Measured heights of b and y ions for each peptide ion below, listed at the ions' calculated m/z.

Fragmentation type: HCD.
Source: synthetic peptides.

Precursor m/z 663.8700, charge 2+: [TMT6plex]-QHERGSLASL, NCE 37
(110.07 1067) (imm. H), (132.10 1999) (y1), (219.13 4799) (y2), (290.17 533) (y3), (358.23 7201) (b1)
(419.23 933) (b5 2+), (462.75 2932) (b6 2+), (495.29 2534) (b2), (519.29 6801) (b7 2+), (554.81 9999) (b8 2+)
(598.32 8666) (b9 2+), (624.33 2932) (b3), (703.41 3466) (y7), (832.45 1866) (y8), (924.48 800) (b6)
(969.51 6664) (y9), (1037.57 800) (b7), (1108.61 666) (b8)

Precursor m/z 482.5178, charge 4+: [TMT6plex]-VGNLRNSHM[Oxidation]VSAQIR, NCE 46
(175.12 6376) (y1), (288.20 1379) (y2), (329.24 2413) (b1), (369.88 517) (b8 3+), (385.25 4311) (b5 2+)
(386.26 2241) (b2), (416.26 1379) (y3), (442.27 4311) (b6 2+), (485.79 8793) (b7 2+), (487.30 3447) (y4)
(500.30 5346) (b3), (554.31 4655) (b8 2+), (574.33 9999) (y5), (613.39 2241) (b4), (673.40 3447) (y6)
(970.56 690) (b7)

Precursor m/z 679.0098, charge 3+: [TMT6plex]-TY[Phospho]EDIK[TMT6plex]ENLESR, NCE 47
(175.12 6801) (y1), (262.15 9999) (y2), (331.22 2199) (b1), (391.19 1100) (y3), (504.28 1000) (y4)
(574.25 1200) (b2), (609.36 1700) (y8 2+), (618.32 2300) (y5), (644.83 1000) (b6 2+), (703.29 900) (b3)
(709.35 400) (b7 2+), (747.36 1200) (y6), (766.38 1100) (b8 2+), (818.32 4799) (b4), (931.40 900) (b5)

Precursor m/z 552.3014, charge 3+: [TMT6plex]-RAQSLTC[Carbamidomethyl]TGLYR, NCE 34
(175.12 6528) (y1), (193.64 695) (b1 2+), (229.16 417) (b2 2+), (293.19 695) (b3 2+), (336.70 2084) (b4 2+)
(338.18 972) (y2), (385.19 695) (y6 2+), (386.27 278) (b1), (393.25 1944) (b5 2+), (443.77 1944) (b6 2+)
(451.27 555) (y3), (457.31 417) (b2), (508.29 3193) (y4), (523.78 1805) (b7 2+), (574.31 1389) (b8 2+)
(602.82 9999) (b9 2+), (609.34 4028) (y5), (659.36 7363) (b10 2+), (672.40 417) (b4), (740.89 1944) (b11 2+)
(769.37 3889) (y6), (785.48 695) (b5), (870.41 3889) (y7), (983.50 695) (y8), (1070.53 417) (y9)
(1204.63 278) (b9)

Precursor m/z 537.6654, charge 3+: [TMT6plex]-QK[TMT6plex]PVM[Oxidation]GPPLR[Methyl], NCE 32
(189.13 8598) (y1), (248.67 200) (y4 2+), (302.22 200) (y2), (350.69 200) (y6 2+), (358.25 9999) (b2 2+)
(399.27 600) (y3), (406.77 600) (b3 2+), (448.75 800) (y8 2+), (456.31 4299) (b4 2+), (496.32 1100) (y4)
(529.83 2099) (b5 2+), (553.35 2300) (y5), (558.34 5000) (b6 2+), (606.86 900) (b7 2+), (627.38 1899) (y9 2+)
(700.38 800) (y6), (711.93 2500) (b9 2+), (715.49 700) (b2), (896.50 1300) (y8)

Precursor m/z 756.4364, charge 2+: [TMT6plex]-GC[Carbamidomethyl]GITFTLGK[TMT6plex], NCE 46
(287.19 3899) (b1), (376.28 2600) (y1), (433.30 4499) (y2), (447.22 5600) (b2), (504.24 9999) (b3)
(546.38 2099) (y3), (617.33 5800) (b4), (647.43 1600) (y4), (718.38 4399) (b5), (794.50 700) (y5)
(865.44 1500) (b6), (895.55 600) (y6), (966.49 900) (b7), (1065.65 100) (y8)

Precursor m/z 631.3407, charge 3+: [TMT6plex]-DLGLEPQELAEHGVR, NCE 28
(175.12 300) (y1), (234.64 300) (y4 2+), (274.19 100) (y2), (299.16 200) (y5 2+), (331.21 700) (y3)
(334.68 300) (y6 2+), (345.20 200) (b1), (391.22 700) (y7 2+), (455.74 300) (y8 2+), (458.28 200) (b2)
(468.27 1300) (y4), (515.30 1300) (b3), (519.77 200) (y9 2+), (568.30 6601) (y10 2+), (597.31 1400) (y5)
(628.39 3000) (b4), (632.82 100) (y11 2+), (668.35 2900) (y6), (757.43 9999) (b5), (781.43 2199) (y7)
(809.92 200) (b13 2+), (859.45 200) (b14 2+), (910.47 1999) (y8), (982.54 400) (b7), (1038.53 500) (y9)
(1111.58 800) (b8), (1135.59 1200) (y10), (1224.67 100) (b9), (1295.70 100) (b10), (1424.75 200) (b11)

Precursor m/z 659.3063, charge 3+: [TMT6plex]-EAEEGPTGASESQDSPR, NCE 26
(272.17 1999) (y2), (359.20 2600) (y3), (474.23 1899) (y4), (517.23 800) (y10 2+), (559.29 1899) (b3)
(602.29 2099) (y5), (616.28 2900) (y12 2+), (688.34 4399) (b4), (689.32 7597) (y6), (745.36 7499) (b5)
(818.36 3999) (y7), (905.40 9999) (y8), (943.46 2600) (b7), (976.43 2500) (y9), (1000.48 2199) (b8)
(1033.45 4699) (y10), (1071.52 2199) (b9), (1134.50 1000) (y11)

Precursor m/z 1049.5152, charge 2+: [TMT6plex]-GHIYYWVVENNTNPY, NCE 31
(279.13 3300) (y2), (393.18 300) (y3), (424.25 700) (b2), (537.33 1000) (b3), (574.81 1300) (b7 2+)
(624.34 500) (b8 2+), (688.86 300) (b9 2+), (700.40 1200) (b4), (745.89 200) (b10 2+), (802.91 200) (b11 2+)
(853.43 100) (b12 2+), (863.46 1700) (b5), (1049.54 9999) (b6), (1148.61 1400) (b7), (1247.68 700) (b8)
(1376.72 300) (b9)

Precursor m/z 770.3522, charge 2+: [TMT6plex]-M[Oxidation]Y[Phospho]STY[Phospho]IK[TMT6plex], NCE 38
(376.28 9999) (y1), (377.21 1500) (b1), (489.36 2500) (y2), (620.24 500) (b2), (707.27 200) (b3)
(732.39 1700) (y3), (808.32 200) (b4), (833.44 1000) (y4), (920.47 1200) (y5), (1051.34 100) (b5)
(1163.50 700) (y6)